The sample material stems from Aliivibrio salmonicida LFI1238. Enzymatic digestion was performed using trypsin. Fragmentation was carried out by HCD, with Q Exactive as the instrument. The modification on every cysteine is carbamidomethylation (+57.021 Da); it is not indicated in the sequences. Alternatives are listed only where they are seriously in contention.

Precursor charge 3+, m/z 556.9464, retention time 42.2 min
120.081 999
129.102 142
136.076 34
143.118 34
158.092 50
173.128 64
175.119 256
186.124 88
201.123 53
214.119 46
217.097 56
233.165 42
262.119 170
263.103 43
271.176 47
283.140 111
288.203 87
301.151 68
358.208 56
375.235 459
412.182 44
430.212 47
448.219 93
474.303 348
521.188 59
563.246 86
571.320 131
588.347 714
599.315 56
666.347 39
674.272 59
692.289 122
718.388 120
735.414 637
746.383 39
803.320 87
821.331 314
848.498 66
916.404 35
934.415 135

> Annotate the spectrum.
120.08 F immonium, 158.09 y1-NH3+, 173.13 int(SL-CO), 175.12 y1+, 186.12 int(GK), 201.12 int(SL), 214.12 int(NV), 262.12 int(FN), 263.10 int(FD), 271.18 y2-NH3+, 283.14 b3-H2O+, 288.20 y2+, 301.15 b3+, 358.21 y3-NH3+, 375.24 y3+, 430.21 b4-H2O+, 448.22 b4+, 474.30 y4+, 521.19 int(FDEE), 563.25 b5+, 571.32 y5-NH3+, 588.35 y5+, 674.27 b6-H2O+, 692.29 b6+, 718.39 y6-NH3+, 735.41 y6+, 803.32 b7-H2O+, 821.33 b7+, 848.50 y7+, 916.40 b8-H2O+, 934.42 b8+

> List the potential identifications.
* DGKFDEEIFNVSLR (0.99)

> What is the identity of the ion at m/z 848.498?
Ion y7+ is the peak at m/z 848.498: the last 7 residues (IFNVSLR), charge 1+.

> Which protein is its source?
Periplasmic chaperone PpiD (VSAL_I0823, B6EHK8), residues 130 to 143.

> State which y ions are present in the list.
y1, y2, y3, y4, y5, y6 and y7.